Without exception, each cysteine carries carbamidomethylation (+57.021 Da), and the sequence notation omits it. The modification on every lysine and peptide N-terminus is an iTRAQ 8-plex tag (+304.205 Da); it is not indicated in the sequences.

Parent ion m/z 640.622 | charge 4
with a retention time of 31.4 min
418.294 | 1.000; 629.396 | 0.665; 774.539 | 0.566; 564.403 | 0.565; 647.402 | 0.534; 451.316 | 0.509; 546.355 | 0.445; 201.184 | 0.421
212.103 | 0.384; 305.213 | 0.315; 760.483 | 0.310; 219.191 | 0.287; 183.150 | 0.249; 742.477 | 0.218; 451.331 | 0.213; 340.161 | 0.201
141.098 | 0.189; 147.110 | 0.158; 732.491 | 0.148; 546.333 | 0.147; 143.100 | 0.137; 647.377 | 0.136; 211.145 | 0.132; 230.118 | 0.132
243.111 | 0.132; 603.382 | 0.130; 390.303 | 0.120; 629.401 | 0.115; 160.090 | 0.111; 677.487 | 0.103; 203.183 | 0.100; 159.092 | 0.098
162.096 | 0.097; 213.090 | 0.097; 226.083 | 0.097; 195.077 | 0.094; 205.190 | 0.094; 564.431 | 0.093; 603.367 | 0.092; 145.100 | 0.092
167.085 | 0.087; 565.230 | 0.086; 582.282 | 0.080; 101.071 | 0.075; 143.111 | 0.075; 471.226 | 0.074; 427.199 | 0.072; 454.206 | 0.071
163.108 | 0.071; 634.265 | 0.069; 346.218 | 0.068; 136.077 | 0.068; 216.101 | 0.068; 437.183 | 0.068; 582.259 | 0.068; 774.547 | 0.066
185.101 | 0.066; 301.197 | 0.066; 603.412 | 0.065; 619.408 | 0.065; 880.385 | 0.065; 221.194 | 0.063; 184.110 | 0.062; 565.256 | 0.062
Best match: IQTLPNQNQSQTQPLLK [99%]
Modifications: only the fixed ones
Chemical formula: C98[13C]14H191N31[15N]2O34
Calculated mass: 2558.4642 Da
Intensity explained: 59%
Source protein: Cell division cycle and apoptosis regulator protein 1 (Ccar1, Q8CH18)
Position in protein: 202-218
Organism: Mus musculus
Neutral mass: 2558.459 Da
Interpreted peaks:
418.294 | 1.000 = b1; 629.396 | 0.665 = b3-H2O; 774.539 | 0.566 = y4; 564.403 | 0.565 = y2; 647.402 | 0.534 = b3; 451.316 | 0.509 = y1; 546.355 | 0.445 = b2; 201.184 | 0.421 = ?
212.103 | 0.384 = internal PN; 305.213 | 0.315 = tag ion; 760.483 | 0.310 = b4; 219.191 | 0.287 = ?; 183.150 | 0.249 = internal LP-CO; 742.477 | 0.218 = b4-H2O; 451.331 | 0.213 = ?; 340.161 | 0.201 = internal PNQ
141.098 | 0.189 = ?; 147.110 | 0.158 = ?; 732.491 | 0.148 = a4; 546.333 | 0.147 = ?; 143.100 | 0.137 = ?; 647.377 | 0.136 = ?; 211.145 | 0.132 = internal LP; 230.118 | 0.132 = ?
243.111 | 0.132 = ?; 603.382 | 0.130 = ?; 390.303 | 0.120 = a1; 629.401 | 0.115 = ?; 160.090 | 0.111 = ?; 677.487 | 0.103 = y3; 203.183 | 0.100 = ?; 159.092 | 0.098 = ?
162.096 | 0.097 = ?; 213.090 | 0.097 = ?; 226.083 | 0.097 = ?; 195.077 | 0.094 = ?; 205.190 | 0.094 = ?; 564.431 | 0.093 = ?; 603.367 | 0.092 = ?; 145.100 | 0.092 = ?
167.085 | 0.087 = ?; 565.230 | 0.086 = ?; 582.282 | 0.080 = ?; 101.071 | 0.075 = Imm-Q; 143.111 | 0.075 = ?; 471.226 | 0.074 = ?; 427.199 | 0.072 = ?; 454.206 | 0.071 = internal PNQN
163.108 | 0.071 = ?; 634.265 | 0.069 = ?; 346.218 | 0.068 = ?; 136.077 | 0.068 = ?; 216.101 | 0.068 = ?; 437.183 | 0.068 = ?; 582.259 | 0.068 = internal PNQNQ; 774.547 | 0.066 = ?
185.101 | 0.066 = ?; 301.197 | 0.066 = ?; 603.412 | 0.065 = ?; 619.408 | 0.065 = a3; 880.385 | 0.065 = ?; 221.194 | 0.063 = ?; 184.110 | 0.062 = ?; 565.256 | 0.062 = ?

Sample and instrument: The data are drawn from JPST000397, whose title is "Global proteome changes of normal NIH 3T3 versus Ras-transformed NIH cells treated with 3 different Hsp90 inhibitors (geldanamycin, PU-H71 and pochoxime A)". Sample species: Mus musculus. Recorded for this sample: material: cultured fibroblast cells; time: 24 h treatment; medium: DMEM with 10% fetal bovine serum; mixed in run: normal NIH-3T3 and Ras-transformed NIH-3T3 cells treated with vehicle (DMSO), geldanamycin, PU-H71 or pochoxime A. The protease used was trypsin. Spectra from TripleTOF 5600.